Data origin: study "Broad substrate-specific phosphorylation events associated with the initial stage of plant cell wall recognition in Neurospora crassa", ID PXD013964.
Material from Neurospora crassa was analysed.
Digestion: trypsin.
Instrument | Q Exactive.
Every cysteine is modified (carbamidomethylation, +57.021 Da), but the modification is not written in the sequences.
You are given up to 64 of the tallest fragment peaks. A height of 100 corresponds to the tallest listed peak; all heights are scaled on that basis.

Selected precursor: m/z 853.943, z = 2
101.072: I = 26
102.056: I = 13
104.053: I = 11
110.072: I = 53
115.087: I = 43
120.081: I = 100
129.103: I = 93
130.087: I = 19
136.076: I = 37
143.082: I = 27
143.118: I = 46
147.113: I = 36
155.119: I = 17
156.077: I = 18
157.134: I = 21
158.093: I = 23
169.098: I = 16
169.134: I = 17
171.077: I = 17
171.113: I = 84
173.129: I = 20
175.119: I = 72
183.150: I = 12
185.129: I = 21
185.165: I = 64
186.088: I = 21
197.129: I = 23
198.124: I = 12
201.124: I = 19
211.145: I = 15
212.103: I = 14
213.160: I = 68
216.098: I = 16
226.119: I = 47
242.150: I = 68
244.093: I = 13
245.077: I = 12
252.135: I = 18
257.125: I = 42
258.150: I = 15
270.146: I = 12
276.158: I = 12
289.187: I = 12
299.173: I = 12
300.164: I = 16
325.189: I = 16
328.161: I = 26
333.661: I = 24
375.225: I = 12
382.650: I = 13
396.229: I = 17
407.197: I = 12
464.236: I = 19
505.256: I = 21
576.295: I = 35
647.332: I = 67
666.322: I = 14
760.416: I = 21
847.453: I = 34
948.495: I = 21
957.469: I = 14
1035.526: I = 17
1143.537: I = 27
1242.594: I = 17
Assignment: GLALDQSEIEYLVEK - 0.90
Modifications: none
Chemical formula: C76H123N17O27
Theoretical neutral mass: 1705.8774 Da
Explained intensity: 25%
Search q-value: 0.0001
Taxon: Neurospora crassa
Neutral mass: 1705.871 Da
Matched peaks: 147.113 -> y1 | 276.158 -> y2 | 375.225 -> y3 | 171.113 -> b2 | 242.150 -> b3 | 129.103 -> y1-H2O | 130.087 -> y1-NH3 | 143.118 -> a2 | 101.072 -> immonium Q | 102.056 -> immonium E | 136.076 -> immonium Y